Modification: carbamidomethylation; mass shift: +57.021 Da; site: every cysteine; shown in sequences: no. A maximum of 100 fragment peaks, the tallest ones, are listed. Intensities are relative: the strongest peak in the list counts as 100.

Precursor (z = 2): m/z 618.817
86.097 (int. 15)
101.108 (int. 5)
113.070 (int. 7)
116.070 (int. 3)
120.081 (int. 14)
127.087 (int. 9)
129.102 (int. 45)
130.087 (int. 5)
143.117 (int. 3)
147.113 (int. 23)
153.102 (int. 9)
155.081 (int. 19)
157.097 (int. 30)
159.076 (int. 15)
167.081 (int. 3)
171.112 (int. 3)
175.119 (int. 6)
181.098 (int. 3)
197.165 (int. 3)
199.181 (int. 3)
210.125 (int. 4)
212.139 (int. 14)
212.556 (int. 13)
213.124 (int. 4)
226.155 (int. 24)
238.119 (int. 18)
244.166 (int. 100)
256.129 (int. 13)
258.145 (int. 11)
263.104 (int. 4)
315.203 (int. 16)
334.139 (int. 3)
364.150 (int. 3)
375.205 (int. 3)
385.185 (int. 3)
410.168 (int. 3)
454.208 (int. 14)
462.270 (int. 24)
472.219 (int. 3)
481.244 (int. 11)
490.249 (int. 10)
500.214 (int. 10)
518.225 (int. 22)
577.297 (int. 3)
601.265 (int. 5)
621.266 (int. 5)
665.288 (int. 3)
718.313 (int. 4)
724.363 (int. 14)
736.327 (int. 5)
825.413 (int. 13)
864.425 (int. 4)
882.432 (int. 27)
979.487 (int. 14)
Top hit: VGTPASFDFAPK (very strong, 99%)
Molecular formula: C58H85N13O17
Monoisotopic mass: 1235.6186 Da
Labelled peaks: immonium K (101.108), immonium F (120.081), a2 (129.102), y1-NH3 (130.087), y1 (147.113), b2 (157.097), int(GT) (159.076), y2-H2O (226.155), int(GTP-H2O) (238.119), y2 (244.166), int(GTP) (256.129), b3 (258.145), int(FD) (263.104), y3 (315.203), int(DFA) (334.139), int(FDF) (410.168), y4 (462.270), y9-H2O 2+ (481.244), y9 2+ (490.249), int(PASFD) (518.225), y5 (577.297), int(PASFDF) (665.288), y6 (724.363), y8-H2O (864.425), y8 (882.432), y9 (979.487)

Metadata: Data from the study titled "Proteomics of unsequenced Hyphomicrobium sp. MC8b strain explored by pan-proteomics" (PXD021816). Derived from Hyphomicrobium sp. MC8b. Sample details: strain: MC8b; material: cells; medium: mineral minimal medium; time: exponential phase; genome: PRJEB40967. Proteins were subjected to digestion with trypsin. Data acquired on Q Exactive HF.